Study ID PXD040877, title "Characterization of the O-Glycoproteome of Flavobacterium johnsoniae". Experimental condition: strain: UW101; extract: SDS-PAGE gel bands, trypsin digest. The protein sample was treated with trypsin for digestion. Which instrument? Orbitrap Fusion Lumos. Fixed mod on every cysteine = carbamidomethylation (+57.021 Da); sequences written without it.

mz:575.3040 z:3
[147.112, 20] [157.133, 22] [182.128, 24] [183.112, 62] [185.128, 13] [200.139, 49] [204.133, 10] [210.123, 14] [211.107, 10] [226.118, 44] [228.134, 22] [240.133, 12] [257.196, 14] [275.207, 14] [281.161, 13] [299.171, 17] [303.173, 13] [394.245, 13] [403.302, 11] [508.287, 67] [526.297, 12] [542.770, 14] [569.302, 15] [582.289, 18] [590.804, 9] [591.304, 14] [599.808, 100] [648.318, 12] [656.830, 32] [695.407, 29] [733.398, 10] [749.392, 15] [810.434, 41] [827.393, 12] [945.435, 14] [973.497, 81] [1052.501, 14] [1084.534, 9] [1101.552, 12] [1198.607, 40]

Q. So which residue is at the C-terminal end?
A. Residue: lysine (K).

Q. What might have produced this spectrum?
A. QVALNPQYDYEKKK (very high)

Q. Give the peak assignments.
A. 147.112 = y1, 157.133 = AL-CO internal, 185.128 = AL internal, 200.139 = a2, 210.123 = b2-H2O, 211.107 = b2-NH3, 226.118 = PQ internal, 228.134 = b2, 257.196 = y2-H2O, 275.207 = y2, 281.161 = b3-H2O, 299.171 = b3, 394.245 = b4-H2O, 403.302 = y3, 508.287 = b5-H2O, 526.297 = b5, 542.770 = y8-NH3++, 569.302 = precursor-H2O+++, 590.804 = y9-H2O++, 599.808 = y9++, 648.318 = y10-NH3++, 656.830 = y10++, 695.407 = y5, 733.398 = b7-H2O, 810.434 = y6, 973.497 = y7, 1084.534 = y8-NH3, 1101.552 = y8, 1198.607 = y9

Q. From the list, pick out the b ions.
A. b2, b3 and b5.

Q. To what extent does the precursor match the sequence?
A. The computed m/z is 575.3053; the error is therefore -2.3 ppm.

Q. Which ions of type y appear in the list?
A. y1, y2, y3, y5, y6, y7, y8, y9 and y10.

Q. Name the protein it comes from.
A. DUF541 domain-containing protein (Fjoh_4501, A5FBC4), residues 87 to 100.